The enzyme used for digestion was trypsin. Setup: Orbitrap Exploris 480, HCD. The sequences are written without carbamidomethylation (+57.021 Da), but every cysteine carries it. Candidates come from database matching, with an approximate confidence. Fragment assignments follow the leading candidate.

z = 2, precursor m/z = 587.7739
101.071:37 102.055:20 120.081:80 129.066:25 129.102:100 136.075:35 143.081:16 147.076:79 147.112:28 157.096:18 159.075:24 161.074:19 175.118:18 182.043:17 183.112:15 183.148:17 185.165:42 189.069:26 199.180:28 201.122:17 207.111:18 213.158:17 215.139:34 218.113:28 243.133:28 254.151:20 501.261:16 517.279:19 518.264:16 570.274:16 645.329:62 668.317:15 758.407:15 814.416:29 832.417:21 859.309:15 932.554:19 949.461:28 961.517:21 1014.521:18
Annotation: y2 = 147.076 | y3 = 218.113 | b2 = 189.069 | y2-H2O = 129.066 | a2 = 161.074 | imm. E = 102.055
Interpretation: GMTPEDALAAAGA - fairly high
Modifications: none
Molecular formula: C48H79N13O19S
Monoisotopic mass: 1173.5336 Da
Precursor error: -0.3 ppm
Explained intensity: 18%
Backbone bonds with an ion: 3 of 12